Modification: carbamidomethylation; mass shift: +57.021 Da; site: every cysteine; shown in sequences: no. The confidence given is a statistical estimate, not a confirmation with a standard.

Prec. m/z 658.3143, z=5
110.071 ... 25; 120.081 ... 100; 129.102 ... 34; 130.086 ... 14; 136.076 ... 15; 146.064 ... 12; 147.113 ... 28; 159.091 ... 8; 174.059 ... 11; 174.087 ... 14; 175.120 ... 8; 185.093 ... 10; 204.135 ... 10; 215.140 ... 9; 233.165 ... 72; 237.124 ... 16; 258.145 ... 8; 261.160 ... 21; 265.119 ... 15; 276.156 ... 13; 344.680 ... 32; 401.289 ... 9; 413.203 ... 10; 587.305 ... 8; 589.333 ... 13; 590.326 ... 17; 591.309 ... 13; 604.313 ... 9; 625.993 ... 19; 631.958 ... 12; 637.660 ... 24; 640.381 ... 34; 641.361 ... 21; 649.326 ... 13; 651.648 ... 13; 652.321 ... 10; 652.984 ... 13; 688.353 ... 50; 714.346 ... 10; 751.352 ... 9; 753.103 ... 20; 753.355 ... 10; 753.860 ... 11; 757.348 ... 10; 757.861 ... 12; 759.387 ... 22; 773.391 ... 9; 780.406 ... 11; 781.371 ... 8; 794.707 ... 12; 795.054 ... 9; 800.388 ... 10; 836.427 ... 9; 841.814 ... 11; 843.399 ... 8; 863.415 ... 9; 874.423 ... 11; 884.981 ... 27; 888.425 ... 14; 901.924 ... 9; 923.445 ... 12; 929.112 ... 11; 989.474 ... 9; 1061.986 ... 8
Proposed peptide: FLENYDAIRVTHETSAHEGQTEAPSIDEK
Confidence: 90%
Lower-ranked matches: none
Theoretical neutral mass: 3286.5378 Da
Cleavages seen: 8 of 28
Protein match: Ubiquitin carboxyl-terminal hydrolase isozyme L3 (Uchl3, Q9JKB1)
Protein's organism: Mus musculus
Explained peaks:
- y1, 147.113
- y2, 276.156
- y6, 688.353
- y6²⁺, 344.680
- y7, 759.387
- y8, 888.425
- y9, 989.474
- y24³⁺, 874.423
- b2, 261.160
- y1-H2O, 129.102
- y1-NH3, 130.086
- y2-H2O, 258.145
- a2, 233.165
- internal PS, 185.093
- internal PSID, 413.203
- immonium H, 110.071
- immonium F, 120.081
- immonium Y, 136.076

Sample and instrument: Organisms in this study: Homo sapiens and Mus musculus. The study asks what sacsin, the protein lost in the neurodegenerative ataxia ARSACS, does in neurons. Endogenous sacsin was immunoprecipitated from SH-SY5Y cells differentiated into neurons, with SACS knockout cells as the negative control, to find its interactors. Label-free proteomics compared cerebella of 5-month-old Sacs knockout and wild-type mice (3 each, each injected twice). Experimental condition: strain: C57BL/6; material: cerebellum; genotype: wild type; extract: whole tissue lysate (8 M urea); method: Orbitrap Exploris 480. Enzyme used for proteolysis: trypsin. The spectra were recorded with HCD fragmentation.